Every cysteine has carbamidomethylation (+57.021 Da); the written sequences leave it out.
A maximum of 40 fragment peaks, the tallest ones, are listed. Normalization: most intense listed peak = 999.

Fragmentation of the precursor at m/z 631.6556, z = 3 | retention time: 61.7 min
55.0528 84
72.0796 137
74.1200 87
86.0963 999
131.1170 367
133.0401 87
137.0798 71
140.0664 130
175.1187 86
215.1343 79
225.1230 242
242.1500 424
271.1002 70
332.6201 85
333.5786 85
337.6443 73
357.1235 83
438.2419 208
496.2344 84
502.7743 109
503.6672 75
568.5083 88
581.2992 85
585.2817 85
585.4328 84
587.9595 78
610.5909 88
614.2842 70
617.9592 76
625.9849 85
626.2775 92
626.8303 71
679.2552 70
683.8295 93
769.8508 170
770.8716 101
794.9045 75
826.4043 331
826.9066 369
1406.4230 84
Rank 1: IQIGDDVYEAIHTPGHK
Confidence: probable
PTMs: none
Share of listed intensity explained: 52%
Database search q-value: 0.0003
From protein: Flavoprotein (gloB, I3R8M2)
Location: 93-109
Matched peaks:
72.0796: imm. V
86.0963: imm. L/I
225.1230: b2-NH3
242.1500: b2
438.2419: y4
625.9849: p-NH3+++
683.8295: y12++
769.8508: y14++
826.4043: y15++
826.9066: y15++ M+1

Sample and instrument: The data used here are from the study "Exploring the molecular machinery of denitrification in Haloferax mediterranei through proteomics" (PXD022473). Taxonomy: Haloferax mediterranei ATCC 33500. Enzyme used for proteolysis: trypsin. Fragmentation | CID.